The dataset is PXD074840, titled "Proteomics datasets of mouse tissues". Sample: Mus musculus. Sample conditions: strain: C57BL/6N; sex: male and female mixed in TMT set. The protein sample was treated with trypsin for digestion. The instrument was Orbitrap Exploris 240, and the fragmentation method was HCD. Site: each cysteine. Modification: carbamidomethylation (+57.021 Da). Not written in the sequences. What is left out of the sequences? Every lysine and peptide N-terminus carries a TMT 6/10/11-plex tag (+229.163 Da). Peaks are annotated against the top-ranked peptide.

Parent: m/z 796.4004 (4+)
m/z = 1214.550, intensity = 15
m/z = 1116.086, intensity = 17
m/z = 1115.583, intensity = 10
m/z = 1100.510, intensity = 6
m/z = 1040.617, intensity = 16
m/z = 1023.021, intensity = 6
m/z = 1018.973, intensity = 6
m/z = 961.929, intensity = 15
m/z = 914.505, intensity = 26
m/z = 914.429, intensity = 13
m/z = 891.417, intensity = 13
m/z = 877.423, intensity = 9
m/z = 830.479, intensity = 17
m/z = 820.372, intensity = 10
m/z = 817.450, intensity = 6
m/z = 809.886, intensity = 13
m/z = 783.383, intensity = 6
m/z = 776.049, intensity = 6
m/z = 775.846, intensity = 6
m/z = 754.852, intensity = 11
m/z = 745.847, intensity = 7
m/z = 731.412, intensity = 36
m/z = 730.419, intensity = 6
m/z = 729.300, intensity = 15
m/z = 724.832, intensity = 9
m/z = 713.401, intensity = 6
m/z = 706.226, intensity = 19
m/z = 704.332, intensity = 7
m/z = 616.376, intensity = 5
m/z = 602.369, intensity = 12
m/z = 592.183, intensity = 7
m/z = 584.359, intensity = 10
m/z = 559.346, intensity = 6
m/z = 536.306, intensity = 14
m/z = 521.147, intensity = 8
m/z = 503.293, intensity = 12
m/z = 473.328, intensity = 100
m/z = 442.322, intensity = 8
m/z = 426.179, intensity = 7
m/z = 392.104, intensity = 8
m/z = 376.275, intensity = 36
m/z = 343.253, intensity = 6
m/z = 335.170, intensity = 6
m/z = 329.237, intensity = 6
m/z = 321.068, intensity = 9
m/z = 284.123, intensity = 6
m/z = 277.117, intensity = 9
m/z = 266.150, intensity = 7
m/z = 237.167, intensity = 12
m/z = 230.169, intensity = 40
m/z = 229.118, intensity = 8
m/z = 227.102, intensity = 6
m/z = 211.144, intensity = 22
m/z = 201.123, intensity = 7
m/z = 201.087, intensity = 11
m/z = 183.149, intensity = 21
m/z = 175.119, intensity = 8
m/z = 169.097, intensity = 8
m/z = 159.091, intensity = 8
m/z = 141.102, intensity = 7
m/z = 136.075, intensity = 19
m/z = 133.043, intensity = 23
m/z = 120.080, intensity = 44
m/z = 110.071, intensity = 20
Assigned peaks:
175.12  y1 +R
503.29  y5
616.38  y6 +L
730.42  y7 +N
817.45  y8 +S
914.51  y9 +P
783.38  b4
914.43  b5 +M
1100.51  b6 +W
1214.55  b7 +N
724.83  b9++ +PH
809.89  b11++ +LG
891.42  b12++ +Y
110.07  imm H
120.08  imm F
133.04  imm C(cam)
136.08  imm Y
159.09  imm W
230.17  tag ion
Leading candidate: NYEFMWNPHLGYILTCPSNLGTGLR (very high, 99%)
Modifications: only the fixed ones | Molecular formula: C142[13C]4H217N36[15N]O39S2 | Calculated monoisotopic mass: 3181.5680 Da | Error: +1.4 ppm | Matched intensity: 33% | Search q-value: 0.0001 | Protein match: Creatine kinase B-type (Ckb, Q04447) | Location: 268-292 | Species: Mus musculus | Observed mass: 3181.572 Da | Residues whose order the peaks leave open: N1-F4, P8-H9, L10-G11, I13-C16, G21-L24